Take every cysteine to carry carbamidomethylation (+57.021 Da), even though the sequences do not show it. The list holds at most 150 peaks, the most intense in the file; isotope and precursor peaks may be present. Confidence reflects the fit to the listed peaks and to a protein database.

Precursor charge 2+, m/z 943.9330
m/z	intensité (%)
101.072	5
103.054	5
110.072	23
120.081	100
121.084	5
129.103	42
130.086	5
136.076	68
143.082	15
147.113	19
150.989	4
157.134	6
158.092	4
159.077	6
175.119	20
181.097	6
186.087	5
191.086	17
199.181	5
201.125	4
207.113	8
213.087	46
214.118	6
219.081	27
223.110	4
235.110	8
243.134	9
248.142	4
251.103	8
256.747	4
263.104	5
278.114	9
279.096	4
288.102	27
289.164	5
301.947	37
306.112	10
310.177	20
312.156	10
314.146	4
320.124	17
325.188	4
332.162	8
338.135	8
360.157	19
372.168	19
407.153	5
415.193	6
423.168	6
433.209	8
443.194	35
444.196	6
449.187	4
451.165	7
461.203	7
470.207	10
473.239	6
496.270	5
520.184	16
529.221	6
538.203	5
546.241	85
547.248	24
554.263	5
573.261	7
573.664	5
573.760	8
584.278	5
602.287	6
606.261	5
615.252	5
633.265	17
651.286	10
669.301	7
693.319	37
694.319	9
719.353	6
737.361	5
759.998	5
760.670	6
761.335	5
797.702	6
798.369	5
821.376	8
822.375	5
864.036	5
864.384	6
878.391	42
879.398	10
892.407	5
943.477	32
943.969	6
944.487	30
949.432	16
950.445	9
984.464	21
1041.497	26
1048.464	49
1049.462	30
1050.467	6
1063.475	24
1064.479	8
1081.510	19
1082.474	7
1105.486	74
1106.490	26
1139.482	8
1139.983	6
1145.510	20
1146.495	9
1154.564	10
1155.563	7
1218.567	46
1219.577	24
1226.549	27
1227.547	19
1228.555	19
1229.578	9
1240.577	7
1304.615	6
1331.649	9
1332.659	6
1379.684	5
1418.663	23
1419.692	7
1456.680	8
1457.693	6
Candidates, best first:
#1 SMSYSIIGGEM(ox)LEYYK, confident
Chemical formula: C84H127N17O28S2
Error: +1.9 ppm
Cleavages seen: 11 of 15
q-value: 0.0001
Measured neutral mass: 1885.851 Da
Peak annotations: 147.113 -> y1; 310.177 -> y2; 473.239 -> y3; 602.287 -> y4; 1048.464 -> y8; 1105.486 -> y9; 1218.567 -> y10; 1331.649 -> y11; 1418.663 -> y12; 219.081 -> b2; 306.112 -> b3; 669.301 -> b6; 129.103 -> y1-H2O; 130.086 -> y1-NH3; 584.278 -> y4-H2O; 984.464 -> y8-CH4SO; 1154.564 -> y10-CH4SO; 288.102 -> b3-H2O; 451.165 -> b4-H2O; 538.203 -> b5-H2O; 651.286 -> b6-H2O; 821.376 -> b8-H2O; 878.391 -> b9-H2O; 191.086 -> a2; 278.114 -> a3; 320.124 -> internal SYS-H2O; 338.135 -> internal SYS; 136.076 -> immonium Y; 822.375 -> b8-H2O iso1; 879.398 -> b9-H2O iso1; 1049.462 -> y8 iso1; 1050.467 -> y8 iso2; 1106.490 -> y9 iso1; 1155.563 -> y10-CH4SO iso1; 1219.577 -> y10 iso1; 1332.659 -> y11 iso1

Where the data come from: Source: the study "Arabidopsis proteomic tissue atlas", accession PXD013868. The sample analysed here came from Arabidopsis thaliana. Proteins were proteolysed with trypsin. Fragmentation: HCD; instrument: Q Exactive HF.